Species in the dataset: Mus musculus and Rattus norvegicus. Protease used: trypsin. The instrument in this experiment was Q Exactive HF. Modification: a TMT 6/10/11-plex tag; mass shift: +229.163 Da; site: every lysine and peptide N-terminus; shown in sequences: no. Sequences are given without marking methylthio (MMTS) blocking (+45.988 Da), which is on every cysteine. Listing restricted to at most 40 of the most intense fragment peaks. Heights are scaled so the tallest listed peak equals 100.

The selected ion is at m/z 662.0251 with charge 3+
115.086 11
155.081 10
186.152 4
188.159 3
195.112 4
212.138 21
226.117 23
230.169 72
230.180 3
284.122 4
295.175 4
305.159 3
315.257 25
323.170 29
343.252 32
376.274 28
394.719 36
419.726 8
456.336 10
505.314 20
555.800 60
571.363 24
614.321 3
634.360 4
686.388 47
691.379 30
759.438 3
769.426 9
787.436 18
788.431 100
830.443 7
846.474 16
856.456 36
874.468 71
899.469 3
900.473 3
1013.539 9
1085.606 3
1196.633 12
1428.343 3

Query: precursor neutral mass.
The neutral mass is 1983.053 Da, from (m/z − 1.00728) × 3.

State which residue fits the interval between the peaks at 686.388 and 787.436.
The residue matching the gap of 101.048 is threonine (T), residue mass 101.048.

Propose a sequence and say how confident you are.
ILDDTSPPQPGEEK
Conf.: near certain
Close rivals: none found

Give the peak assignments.
155.081 (int(PG)); 195.112 (int(PP)); 226.117 (int(PQ)); 230.169 (whole tag); 284.122 (int(PGE)); 315.257 (a1); 323.170 (int(PPQ)); 343.252 (b1); 376.274 (y1); 394.719 (y5(2+)); 456.336 (b2); 505.314 (y2); 555.800 (y8(2+)); 571.363 (b3); 634.360 (y3); 686.388 (b4); 691.379 (y4); 759.438 (a5); 769.426 (b5-H2O); 787.436 (b5); 788.431 (y5); 846.474 (a6); 856.456 (b6-H2O); 874.468 (b6); 899.469 (y6-NH3); 900.473 (y6-NH3 M+1); 1013.539 (y7); 1196.633 (b9)

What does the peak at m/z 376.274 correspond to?
m/z 376.274 is y1: the last residue (K), charge 1+.

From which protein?
Carnitine O-palmitoyltransferase 1, muscle isoform (Cpt1b, Q63704, Rattus norvegicus), residues 367 to 380.